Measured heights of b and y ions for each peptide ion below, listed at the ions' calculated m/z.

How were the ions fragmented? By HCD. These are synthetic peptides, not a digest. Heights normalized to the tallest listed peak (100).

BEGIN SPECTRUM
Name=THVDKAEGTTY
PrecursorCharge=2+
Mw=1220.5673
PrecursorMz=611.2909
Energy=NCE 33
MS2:
182.081|29.5% = y1
239.114|100.0% = b2
283.129|39.8% = y2
338.182|31.4% = b3
560.767|29.4% = y10²⁺
781.384|14.4% = b7
838.405|13.1% = b8
884.400|25.3% = y8
939.453|24.1% = b9
983.468|42.4% = y9
END SPECTRUM

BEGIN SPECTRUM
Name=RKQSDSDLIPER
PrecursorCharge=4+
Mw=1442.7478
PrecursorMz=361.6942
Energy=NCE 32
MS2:
175.119|47.3% = y1
201.111|14.6% = y3²⁺
285.203|2.2% = b2
304.162|12.0% = y2
308.164|12.3% = b5²⁺
351.680|4.5% = b6²⁺
401.214|100.0% = y3
409.194|43.2% = b7²⁺
413.262|5.0% = b3
465.736|3.7% = b8²⁺
500.294|1.7% = b4
514.298|1.2% = y4
615.321|9.8% = b5
702.353|4.7% = b6
817.380|33.0% = b7
930.464|1.7% = b8
END SPECTRUM

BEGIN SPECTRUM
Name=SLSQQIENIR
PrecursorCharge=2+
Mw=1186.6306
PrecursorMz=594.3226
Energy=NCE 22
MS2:
175.119|14.1% = y1
201.123|41.6% = b2
288.155|11.0% = b3
288.203|8.8% = y2
386.719|3.0% = y6²⁺
402.246|17.9% = y3
416.214|8.6% = b4
450.749|16.1% = y7²⁺
494.265|100.0% = y8²⁺
531.289|48.9% = y4
544.273|15.0% = b5
550.807|5.2% = y9²⁺
644.373|44.5% = y5
657.357|11.7% = b6
772.431|47.5% = y6
786.399|3.6% = b7
900.490|13.4% = y7
987.522|43.3% = y8
1013.526|4.7% = b9
END SPECTRUM

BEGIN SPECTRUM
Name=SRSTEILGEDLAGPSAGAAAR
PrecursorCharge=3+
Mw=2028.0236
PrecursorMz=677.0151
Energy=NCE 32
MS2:
175.119|6.9% = y1
244.140|1.0% = b2
246.156|2.2% = y2
317.193|3.5% = y3
337.677|1.2% = b6²⁺
350.690|33.3% = y8²⁺
379.201|8.9% = y9²⁺
388.230|3.5% = y4
394.219|1.8% = b7²⁺
414.720|1.8% = y10²⁺
445.252|31.0% = y5
487.251|4.6% = b9²⁺
516.289|21.7% = y6
544.765|23.0% = b10²⁺
561.263|8.7% = b5
601.307|3.6% = b11²⁺
603.321|26.9% = y7
665.336|3.1% = b13²⁺
674.347|26.6% = b6
700.374|65.6% = y8
757.395|100.0% = y9
787.431|35.5% = b7
828.432|60.0% = y10
844.452|11.6% = b8
941.516|3.5% = y11
973.495|8.4% = b9
1056.543|3.4% = y12
1088.522|74.8% = b10
1201.606|10.5% = b11
1272.643|14.5% = b12
1329.664|13.3% = b13
END SPECTRUM

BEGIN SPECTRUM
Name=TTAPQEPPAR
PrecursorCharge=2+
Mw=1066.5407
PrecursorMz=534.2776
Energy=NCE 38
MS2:
175.119|4.0% = y1
203.103|8.3% = b2
246.156|0.6% = y2
274.140|0.4% = b3
343.209|5.2% = y3
349.185|1.5% = y6²⁺
397.711|47.7% = y7²⁺
433.230|2.3% = y8²⁺
440.262|100.0% = y4
569.304|31.4% = y5
697.363|27.1% = y6
794.416|67.1% = y7
865.453|18.9% = y8
966.500|1.1% = y9
END SPECTRUM